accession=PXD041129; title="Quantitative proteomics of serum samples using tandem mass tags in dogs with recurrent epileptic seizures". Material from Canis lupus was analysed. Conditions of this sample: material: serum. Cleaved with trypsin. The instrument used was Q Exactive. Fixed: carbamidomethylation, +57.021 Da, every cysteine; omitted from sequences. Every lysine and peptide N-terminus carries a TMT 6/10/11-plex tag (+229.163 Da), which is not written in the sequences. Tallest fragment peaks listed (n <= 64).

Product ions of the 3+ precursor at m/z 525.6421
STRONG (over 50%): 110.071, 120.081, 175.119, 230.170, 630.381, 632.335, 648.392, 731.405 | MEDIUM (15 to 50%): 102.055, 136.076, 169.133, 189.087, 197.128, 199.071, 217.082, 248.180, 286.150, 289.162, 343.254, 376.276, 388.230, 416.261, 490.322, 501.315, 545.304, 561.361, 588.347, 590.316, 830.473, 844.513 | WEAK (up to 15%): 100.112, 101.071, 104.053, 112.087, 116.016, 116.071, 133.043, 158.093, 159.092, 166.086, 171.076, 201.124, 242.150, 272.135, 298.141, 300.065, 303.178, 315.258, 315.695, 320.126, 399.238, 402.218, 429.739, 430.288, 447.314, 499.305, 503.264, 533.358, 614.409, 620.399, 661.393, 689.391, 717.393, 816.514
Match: LFASPVVSELQR
Match confidence: 0.99
Next best: none close
Modifications: only the fixed ones; Share of listed intensity explained: 66%; Cleavages seen: 11 of 11; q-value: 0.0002; Protein: Alpha-2-macroglobulin (A2M, A0A8C0PDB0); Position in protein: 705-716; Observed mass: 1573.904 Da
Peak labels:
- 175.119: y1
- 303.178: y2
- 416.261: y3
- 545.304: y4
- 632.335: y5
- 731.405: y6
- 830.473: y7
- 343.254: b1
- 490.322: b2
- 561.361: b3
- 648.392: b4
- 844.513: b6
- 158.093: y1-NH3
- 286.150: y2-NH3
- 399.238: y3-NH3
- 630.381: b4-H2O
- 315.258: a1
- 620.399: a4
- 816.514: a6
- 169.133: int. PV-CO
- 189.087: int. SE-CO
- 197.128: int. PV
- 199.071: int. SE-H2O
- 217.082: int. SE
- 242.150: int. LQ
- 101.071: imm(Q)
- 102.055: imm(E)
- 112.087: imm(R-NH3)
- 120.081: imm(F)
- 230.170: cleaved tag